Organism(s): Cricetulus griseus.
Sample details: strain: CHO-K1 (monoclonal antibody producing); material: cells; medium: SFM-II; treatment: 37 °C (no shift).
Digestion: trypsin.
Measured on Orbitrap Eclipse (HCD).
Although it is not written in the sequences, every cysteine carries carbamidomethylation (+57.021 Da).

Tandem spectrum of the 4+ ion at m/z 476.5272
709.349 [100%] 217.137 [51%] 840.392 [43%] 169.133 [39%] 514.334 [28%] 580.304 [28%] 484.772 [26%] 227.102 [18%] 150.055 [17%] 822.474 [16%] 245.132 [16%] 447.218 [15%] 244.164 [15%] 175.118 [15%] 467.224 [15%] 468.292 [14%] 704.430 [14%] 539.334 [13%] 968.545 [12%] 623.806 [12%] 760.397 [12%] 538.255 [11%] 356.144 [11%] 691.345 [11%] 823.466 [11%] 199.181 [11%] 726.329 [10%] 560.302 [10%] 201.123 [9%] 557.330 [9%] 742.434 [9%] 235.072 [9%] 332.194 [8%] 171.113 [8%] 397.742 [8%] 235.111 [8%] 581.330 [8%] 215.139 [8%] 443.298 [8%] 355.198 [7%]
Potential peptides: {"IPEKPSLGLPEEVAAKPK": "90%"}
Mods: none; Elemental formula: C87H147N21O26; Calculated monoisotopic mass: 1902.0826 Da; Precursor mass error: -1.5 ppm; Explained intensity: 18%; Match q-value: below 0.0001; Observed mass: 1902.080 Da; Order taken from the database: I1-G8, P10-E11, E12-V13, A15-K16, P17-K18
Fragment annotation: 244.16 is y(2)+, 443.30 is y(4)+, 484.77 is y(9)++, 514.33 is y(5)+, 581.33 is b(11)++, 742.43 is y(7)+, 822.47 is b(8)+, 968.55 is y(9)+